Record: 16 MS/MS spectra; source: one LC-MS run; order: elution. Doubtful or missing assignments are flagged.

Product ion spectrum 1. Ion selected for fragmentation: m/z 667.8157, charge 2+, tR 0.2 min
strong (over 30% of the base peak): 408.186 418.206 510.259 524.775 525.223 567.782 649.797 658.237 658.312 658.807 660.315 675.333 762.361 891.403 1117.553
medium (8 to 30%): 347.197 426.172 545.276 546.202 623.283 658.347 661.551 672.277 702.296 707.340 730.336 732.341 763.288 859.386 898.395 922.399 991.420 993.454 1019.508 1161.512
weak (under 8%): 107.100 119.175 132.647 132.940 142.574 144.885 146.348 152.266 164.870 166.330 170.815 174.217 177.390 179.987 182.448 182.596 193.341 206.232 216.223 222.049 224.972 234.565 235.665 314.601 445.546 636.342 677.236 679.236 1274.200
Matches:
#1 EANKESAEQEAK selected as M+1, 99%
Molecular formula: C53H88N16O24
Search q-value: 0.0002
Fragment annotation:
658.807 prec-NH3++
658.312 prec-H2O++
762.361 y7+
510.259 y9++
675.333 y6+
891.403 y8+
730.336 b7+
859.386 b8+
1019.508 y9+
347.197 y3+

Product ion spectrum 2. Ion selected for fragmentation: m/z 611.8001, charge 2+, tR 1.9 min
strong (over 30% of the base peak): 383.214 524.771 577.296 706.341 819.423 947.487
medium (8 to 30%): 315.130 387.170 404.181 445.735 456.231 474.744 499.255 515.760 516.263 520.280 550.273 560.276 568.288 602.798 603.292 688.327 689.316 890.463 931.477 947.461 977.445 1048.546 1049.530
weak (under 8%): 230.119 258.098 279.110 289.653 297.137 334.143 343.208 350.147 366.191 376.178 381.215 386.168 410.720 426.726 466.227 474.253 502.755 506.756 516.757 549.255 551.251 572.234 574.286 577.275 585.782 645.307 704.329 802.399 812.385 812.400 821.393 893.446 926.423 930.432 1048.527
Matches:
#1 SSTGALEGHHAR, 99%
Molecular formula: C49H79N19O18
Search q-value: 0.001
Peptide ends: one end was not made by the enzyme
Fragment annotation:
577.296 y5+
819.423 y7+
706.341 y6+
947.487 y9+
383.214 y3+
524.771 y10++
568.288 y11++
890.463 y8+
602.798 prec-H2O++
520.280 y4+
445.735 y8++
689.316 y6-NH3+
977.445 b10+
499.255 b6-H2O+
404.181 b5+
516.263 y10-NH3++
603.292 prec-NH3++
688.327 y6-H2O+
315.130 b4-H2O+
515.760 y10-H2O++
560.276 y5-NH3+
386.168 b5-H2O+
366.191 y3-NH3+
1048.527 y10+
474.253 y9++
802.399 y7-NH3+

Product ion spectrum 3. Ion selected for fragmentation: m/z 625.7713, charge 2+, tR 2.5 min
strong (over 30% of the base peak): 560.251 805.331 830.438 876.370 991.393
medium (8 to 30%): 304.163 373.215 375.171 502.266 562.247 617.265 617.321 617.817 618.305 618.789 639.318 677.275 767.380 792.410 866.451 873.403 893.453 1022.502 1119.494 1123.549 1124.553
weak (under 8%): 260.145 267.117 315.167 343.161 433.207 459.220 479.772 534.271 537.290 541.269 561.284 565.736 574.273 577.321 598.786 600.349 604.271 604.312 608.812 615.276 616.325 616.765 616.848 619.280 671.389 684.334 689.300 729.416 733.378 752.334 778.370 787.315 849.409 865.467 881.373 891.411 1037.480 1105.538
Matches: unknown

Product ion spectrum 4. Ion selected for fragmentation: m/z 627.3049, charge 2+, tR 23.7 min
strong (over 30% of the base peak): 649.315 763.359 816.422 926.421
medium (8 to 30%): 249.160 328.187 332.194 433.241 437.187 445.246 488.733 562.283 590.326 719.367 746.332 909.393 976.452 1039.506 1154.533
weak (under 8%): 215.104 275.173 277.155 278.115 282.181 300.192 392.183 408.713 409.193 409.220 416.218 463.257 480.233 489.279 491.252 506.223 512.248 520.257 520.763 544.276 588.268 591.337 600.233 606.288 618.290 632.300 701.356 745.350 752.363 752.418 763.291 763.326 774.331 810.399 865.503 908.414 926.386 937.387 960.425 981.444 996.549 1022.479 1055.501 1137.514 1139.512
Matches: unknown

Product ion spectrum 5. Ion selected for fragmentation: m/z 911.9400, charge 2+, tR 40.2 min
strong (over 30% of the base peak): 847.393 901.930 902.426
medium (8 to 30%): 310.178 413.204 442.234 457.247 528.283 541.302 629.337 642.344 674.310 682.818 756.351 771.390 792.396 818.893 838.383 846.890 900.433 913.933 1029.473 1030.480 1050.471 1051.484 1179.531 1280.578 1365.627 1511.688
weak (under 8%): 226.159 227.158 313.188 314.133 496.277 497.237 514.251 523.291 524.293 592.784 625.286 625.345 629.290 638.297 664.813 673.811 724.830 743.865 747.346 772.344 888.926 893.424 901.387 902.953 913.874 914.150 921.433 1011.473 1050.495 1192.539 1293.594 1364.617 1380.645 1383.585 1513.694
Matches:
#1 KPSEVTEEEYNGFYK selected as M+3, 70%
#2 KPSEVTEEEYN(deam)GFYK selected as M+2, 20%
Fragment annotation (first sequence):
541.302 b5+
310.178 y2+
457.247 y3+
771.390 b7+
1030.480 b9+ 13C
1029.473 b9+
442.234 b4+
900.433 b8+
642.344 b6+
413.204 int PSEV
1192.539 b10+
313.188 b3+
524.293 b5-H2O+ 13C
314.133 int PSE
514.251 int PSEVT
497.237 y4-NH3+
226.159 b2+
523.291 b5-H2O+
1011.473 b9-H2O+

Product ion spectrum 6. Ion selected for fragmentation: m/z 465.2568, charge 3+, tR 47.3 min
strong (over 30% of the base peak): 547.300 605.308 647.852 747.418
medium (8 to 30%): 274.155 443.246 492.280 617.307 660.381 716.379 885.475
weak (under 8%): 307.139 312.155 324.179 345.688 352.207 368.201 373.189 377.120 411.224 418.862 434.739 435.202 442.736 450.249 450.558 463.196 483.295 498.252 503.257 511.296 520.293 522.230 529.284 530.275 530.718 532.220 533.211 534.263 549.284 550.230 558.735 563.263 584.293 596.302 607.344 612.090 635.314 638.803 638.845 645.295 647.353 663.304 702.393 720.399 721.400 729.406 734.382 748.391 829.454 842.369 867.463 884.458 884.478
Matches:
#1 VLT(-h2o)DVHSIPQFR, 60%
#2 VLTD(-h2o)VHSIPQFR, 30%
Fragment annotation (first sequence):
547.300 y4+
647.852 y11++
747.418 y6+
660.381 y5+
492.280 y8++
716.379 b7-H2O+
274.155 y4++
450.249 y3+
647.353 b6+
442.736 y7++
734.382 b7+
884.478 y7+
530.275 y4-NH3+
312.155 int LT(-h2o)D
638.845 y11-H2O++
324.179 b6++
373.189 int PQF
867.463 y7-NH3+
411.224 b4+
829.454 b8-H2O+
729.406 y6-H2O+
435.202 int T(-h2o)DVH

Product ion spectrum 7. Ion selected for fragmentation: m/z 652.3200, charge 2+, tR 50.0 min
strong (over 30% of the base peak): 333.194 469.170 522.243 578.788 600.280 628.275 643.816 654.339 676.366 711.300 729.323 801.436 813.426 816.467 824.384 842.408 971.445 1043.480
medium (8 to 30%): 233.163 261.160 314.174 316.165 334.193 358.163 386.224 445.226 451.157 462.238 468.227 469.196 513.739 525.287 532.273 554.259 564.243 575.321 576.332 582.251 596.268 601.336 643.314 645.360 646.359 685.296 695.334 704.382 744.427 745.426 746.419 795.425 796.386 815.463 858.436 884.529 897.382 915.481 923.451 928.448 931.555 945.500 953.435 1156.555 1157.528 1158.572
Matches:
#1 FLDDHTIEWK, 99%
Molecular formula: C61H86N14O18
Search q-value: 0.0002
Peptide ends: one end was not made by the enzyme
Fragment annotation:
1043.480 y8+
578.788 y9++
971.445 b8+
676.366 y5+
711.300 b6-H2O+
729.323 b6+
813.426 y6+
628.275 b5+
522.243 y8++
333.194 y2+
842.408 b7+
469.170 int DDHT
643.816 prec-NH3++
824.384 b7-H2O+
600.280 a5+
575.321 y4+
928.448 y7+
643.314 prec-H2O++
462.238 y3+
233.163 a2+
796.386 y6-NH3+
1156.555 y9+
953.435 b8-H2O+
1157.528 b9+
316.165 y2-NH3+
513.739 y8-NH3++
795.425 y6-H2O+
261.160 b2+

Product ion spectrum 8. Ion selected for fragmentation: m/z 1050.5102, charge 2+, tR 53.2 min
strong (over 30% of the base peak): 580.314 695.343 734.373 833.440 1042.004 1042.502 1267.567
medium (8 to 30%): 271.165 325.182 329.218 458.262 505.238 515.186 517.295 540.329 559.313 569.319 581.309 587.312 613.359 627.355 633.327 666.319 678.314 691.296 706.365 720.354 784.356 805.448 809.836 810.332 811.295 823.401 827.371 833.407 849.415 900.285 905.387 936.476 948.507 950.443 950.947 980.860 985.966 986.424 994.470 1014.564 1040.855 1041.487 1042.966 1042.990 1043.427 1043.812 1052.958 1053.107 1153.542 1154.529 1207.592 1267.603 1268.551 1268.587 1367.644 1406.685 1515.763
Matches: no confident match

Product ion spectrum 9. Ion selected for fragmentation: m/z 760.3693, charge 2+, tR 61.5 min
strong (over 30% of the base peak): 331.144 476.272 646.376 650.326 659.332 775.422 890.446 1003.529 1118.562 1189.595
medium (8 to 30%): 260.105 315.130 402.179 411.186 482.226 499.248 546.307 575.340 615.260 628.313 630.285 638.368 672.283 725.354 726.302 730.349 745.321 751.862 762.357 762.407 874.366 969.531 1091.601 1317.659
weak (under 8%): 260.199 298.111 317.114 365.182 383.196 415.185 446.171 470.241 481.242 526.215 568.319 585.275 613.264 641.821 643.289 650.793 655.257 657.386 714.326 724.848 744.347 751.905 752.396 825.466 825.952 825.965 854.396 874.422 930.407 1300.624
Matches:
#1 AMQADLDEAVSELK, 99%
Molecular formula: C63H106N16O25S
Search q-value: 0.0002
Peptide ends: one end was not made by the enzyme
Fragment annotation:
890.446 y8+
650.326 y12-H2O++
1118.562 y10+
476.272 y4+
1189.595 y11+
1003.529 y9+
775.422 y7+
331.144 b3+
646.376 y6+
659.332 y12++
575.340 y5+
745.321 b7+
751.862 prec-NH3++
402.179 b4+
1317.659 y12+
315.130 int QAD
630.285 b6+
260.105 int MQ
874.366 b8+
1300.624 y12-NH3+
260.199 y2+
446.171 int MQAD
724.848 y13++
415.185 int ADLD
613.264 b6-NH3+

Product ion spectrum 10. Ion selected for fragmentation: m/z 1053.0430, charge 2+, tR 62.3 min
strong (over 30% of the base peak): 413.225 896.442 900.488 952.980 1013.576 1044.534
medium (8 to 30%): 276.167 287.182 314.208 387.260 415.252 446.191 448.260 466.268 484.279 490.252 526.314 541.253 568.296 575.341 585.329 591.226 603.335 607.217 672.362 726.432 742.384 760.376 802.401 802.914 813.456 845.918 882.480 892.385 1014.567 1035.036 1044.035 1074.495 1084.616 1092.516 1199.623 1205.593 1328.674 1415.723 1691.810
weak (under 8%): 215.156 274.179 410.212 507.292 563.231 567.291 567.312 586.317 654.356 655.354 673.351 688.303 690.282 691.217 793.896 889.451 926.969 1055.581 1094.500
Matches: no confident match

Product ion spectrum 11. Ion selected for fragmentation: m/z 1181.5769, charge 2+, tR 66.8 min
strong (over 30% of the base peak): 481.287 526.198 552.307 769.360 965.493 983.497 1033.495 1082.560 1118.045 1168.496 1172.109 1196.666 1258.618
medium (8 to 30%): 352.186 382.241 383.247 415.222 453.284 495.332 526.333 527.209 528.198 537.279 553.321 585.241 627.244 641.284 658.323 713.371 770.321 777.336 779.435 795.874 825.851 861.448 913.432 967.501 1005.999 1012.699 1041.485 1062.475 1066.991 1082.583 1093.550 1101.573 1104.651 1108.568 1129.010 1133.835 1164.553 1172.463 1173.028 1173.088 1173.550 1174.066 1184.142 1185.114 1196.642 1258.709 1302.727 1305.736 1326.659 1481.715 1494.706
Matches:
#1 AGPALAAGC(cam)TIVIKPAEDTPYSC(cam), 70%
Fragment annotation:
526.198 y4+
552.307 b7+
965.493 b11-H2O+
1082.560 b12+
983.497 b11+
1033.495 y19++
769.360 b9+
967.501 b20++
1305.736 b14-H2O+
627.244 y5+

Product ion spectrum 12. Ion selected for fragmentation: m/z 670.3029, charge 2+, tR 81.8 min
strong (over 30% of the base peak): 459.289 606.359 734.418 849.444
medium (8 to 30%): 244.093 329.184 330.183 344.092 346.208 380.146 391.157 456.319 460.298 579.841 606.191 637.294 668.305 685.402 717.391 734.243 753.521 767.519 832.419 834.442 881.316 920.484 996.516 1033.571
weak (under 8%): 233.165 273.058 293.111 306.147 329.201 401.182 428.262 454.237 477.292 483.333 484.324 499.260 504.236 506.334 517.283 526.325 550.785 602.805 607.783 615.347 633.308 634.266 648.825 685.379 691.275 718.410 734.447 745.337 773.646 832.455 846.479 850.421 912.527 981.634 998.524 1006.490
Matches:
#1 C(pyrocam)EAFDQFLQAK, 70%
Fragment annotation:
849.444 y7+
606.359 y5+
734.418 y6+
459.289 y4+
832.419 y7-NH3+
996.516 y8+
606.191 b5+
717.391 y6-NH3+
881.316 b7+
344.092 b3+
346.208 y3+
244.093 int DQ
329.184 y3-NH3+
734.243 b6+
273.058 b2+

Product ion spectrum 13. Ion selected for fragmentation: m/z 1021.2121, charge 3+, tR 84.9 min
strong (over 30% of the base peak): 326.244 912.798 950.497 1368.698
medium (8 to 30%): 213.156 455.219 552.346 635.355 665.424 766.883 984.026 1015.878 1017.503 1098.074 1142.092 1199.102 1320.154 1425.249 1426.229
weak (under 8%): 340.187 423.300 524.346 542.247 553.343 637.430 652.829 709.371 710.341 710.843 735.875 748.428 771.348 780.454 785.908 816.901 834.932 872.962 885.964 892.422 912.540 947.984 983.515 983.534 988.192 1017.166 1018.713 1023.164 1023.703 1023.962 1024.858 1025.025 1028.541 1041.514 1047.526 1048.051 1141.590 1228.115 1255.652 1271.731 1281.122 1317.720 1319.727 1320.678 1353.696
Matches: no reliable match

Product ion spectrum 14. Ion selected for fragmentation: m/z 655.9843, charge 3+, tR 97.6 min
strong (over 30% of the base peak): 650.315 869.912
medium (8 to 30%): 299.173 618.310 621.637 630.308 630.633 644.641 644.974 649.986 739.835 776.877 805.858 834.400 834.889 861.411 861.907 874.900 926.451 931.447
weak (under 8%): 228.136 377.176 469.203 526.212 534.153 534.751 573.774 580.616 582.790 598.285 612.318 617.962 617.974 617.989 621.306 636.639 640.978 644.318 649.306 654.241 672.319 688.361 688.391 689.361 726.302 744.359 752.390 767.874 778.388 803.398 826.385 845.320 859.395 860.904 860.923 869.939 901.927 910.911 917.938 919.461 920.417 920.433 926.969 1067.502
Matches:
#1 NLADEIKDLIDQLGEGGK, carrying a calcium ion in place of two protons (+37.947 Da) at an undetermined site, 40%
Fragment annotation:
869.912 y16++
650.315 prec-NH3+++
834.400 y15++
649.986 prec-H2O+++
861.907 y16-NH3++ 13C
776.877 y14++
861.411 y16-NH3++
299.173 b3+
926.451 y17++
860.904 y16-H2O++
917.938 y17-NH3++
617.974 y17+++
688.361 y7+
901.927 b17-NH3++
767.874 y14-H2O++
469.203 y9-NH3++
228.136 b2+
526.212 b5-NH3+
1067.502 y10+

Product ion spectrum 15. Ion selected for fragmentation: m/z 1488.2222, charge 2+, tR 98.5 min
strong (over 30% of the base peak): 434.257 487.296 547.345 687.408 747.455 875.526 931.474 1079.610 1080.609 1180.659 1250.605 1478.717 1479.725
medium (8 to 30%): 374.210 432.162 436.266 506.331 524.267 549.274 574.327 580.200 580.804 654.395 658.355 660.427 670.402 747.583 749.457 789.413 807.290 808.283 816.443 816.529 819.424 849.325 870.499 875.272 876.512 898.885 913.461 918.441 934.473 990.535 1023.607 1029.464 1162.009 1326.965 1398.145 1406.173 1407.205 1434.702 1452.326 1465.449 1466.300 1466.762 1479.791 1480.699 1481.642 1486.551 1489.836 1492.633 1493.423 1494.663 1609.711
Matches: unknown

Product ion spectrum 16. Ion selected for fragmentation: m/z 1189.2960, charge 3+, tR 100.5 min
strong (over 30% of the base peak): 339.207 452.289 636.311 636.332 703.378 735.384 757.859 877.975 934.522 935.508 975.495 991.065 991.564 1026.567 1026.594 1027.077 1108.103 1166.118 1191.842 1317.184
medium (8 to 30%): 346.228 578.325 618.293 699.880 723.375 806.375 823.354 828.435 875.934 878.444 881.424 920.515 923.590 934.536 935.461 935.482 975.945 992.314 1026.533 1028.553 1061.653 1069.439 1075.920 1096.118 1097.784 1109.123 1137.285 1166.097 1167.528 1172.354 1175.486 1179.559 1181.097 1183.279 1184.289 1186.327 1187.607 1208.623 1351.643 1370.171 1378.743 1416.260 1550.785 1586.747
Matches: not identified

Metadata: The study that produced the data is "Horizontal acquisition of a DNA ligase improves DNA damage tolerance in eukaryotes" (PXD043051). The sample was prepared from Adineta vaga. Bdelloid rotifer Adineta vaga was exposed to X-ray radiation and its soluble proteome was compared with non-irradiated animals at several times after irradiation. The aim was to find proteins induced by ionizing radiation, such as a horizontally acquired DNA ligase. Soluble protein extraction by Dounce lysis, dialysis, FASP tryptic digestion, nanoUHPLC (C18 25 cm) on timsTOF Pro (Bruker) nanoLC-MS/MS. The sample: material: whole animal soluble protein extract. Digestion was done with trypsin. For these measurements the instrument was timsTOF Pro.